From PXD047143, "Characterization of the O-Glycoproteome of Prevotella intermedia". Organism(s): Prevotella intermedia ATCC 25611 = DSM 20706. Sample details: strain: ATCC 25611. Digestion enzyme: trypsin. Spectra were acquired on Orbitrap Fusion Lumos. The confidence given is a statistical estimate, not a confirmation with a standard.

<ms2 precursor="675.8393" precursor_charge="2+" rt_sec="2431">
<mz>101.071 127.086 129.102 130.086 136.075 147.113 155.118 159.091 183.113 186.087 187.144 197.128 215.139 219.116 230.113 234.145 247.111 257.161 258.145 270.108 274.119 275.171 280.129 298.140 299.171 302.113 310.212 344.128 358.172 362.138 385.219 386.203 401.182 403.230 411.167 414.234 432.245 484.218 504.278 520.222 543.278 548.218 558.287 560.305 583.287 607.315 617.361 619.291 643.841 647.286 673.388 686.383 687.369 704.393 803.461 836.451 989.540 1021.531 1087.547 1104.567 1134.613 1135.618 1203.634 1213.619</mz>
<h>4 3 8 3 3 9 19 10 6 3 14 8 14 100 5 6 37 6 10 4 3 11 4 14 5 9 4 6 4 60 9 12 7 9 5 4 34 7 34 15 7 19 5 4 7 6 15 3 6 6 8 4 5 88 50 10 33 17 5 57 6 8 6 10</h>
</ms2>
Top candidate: M[Oxidation]VDWVSLTQQK
P(correct): 0.99
Modifications: oxidation on M1; Formula: C59H95N15O19S; Calculated mass: 1349.6649 Da; Error: -0.7 ppm; Share of listed intensity explained: 77%; Order not shown by the fragments: none
Peaks accounted for: 101.071 imm. Q; 129.102 y1-H2O; 130.086 y1-NH3; 147.113 y1; 159.091 imm. W; 183.113 b2-CH4SO; 219.116 a2; 230.113 TQ internal; 247.111 b2; 257.161 y2-H2O; 258.145 y2-NH3; 274.119 DW-CO internal; 275.171 y2; 298.140 b3-CH4SO; 302.113 DW internal; 344.128 b3-H2O; 358.172 TQQ internal; 362.138 b3; 385.219 y3-H2O; 386.203 y3-NH3; 401.182 VDW internal; 403.230 y3; 484.218 b4-CH4SO; 504.278 y4; 520.222 a4; 548.218 b4; 583.287 b5-CH4SO; 617.361 y5; 619.291 a5; 643.841 prec-CH4SO++; 647.286 b5; 686.383 y6-H2O; 687.369 y6-NH3; 704.393 y6; 803.461 y7; 989.540 y8; 1087.547 y9-NH3; 1104.567 y9; 1203.634 y10
Probable second peptide in the scan: LTLGQYLQPTSK [z=2] - 215.139 b2; 234.145 y2; 432.245 y4; 560.305 y5; 673.388 y6; 836.451 y7; 1021.531 y9; 1134.613 y10